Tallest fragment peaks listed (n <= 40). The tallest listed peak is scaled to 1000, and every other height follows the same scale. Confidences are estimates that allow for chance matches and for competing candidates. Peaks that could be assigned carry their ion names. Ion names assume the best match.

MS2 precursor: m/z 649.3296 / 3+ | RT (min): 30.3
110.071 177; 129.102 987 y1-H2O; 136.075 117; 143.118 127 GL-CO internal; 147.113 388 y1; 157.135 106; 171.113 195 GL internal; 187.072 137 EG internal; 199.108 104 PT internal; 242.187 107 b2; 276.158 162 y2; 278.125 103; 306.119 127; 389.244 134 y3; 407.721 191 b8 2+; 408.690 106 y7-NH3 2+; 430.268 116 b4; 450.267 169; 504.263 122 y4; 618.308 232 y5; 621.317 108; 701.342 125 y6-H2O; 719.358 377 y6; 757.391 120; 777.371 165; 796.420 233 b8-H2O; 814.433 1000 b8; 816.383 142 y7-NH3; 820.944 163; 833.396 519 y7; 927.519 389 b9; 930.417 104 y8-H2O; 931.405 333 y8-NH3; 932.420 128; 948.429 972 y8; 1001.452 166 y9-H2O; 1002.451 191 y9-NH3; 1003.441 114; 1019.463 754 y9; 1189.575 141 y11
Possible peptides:
1. LKTSPTEGLADNTNDLEK (confidence 0.99)
Mods: none
Matched intensity: 84%
Cleavages seen: 13 of 17
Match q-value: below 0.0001
Neutral mass: 1944.967 Da
Order taken from the database: L1-K2, T3-S4, P5-E7

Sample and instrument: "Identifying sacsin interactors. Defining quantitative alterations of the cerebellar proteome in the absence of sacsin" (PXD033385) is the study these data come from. Species listed for the study: Homo sapiens and Mus musculus. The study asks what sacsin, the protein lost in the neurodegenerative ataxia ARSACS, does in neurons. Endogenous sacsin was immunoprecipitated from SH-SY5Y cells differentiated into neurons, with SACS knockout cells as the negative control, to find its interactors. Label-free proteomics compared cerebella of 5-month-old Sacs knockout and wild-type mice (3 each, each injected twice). Conditions of this sample: strain: C57BL/6; material: cerebellum; genotype: Sacs knockout; extract: whole tissue lysate (8 M urea); method: Orbitrap Exploris 480. Proteins were cut into peptides with trypsin. Spectra were acquired by HCD fragmentation.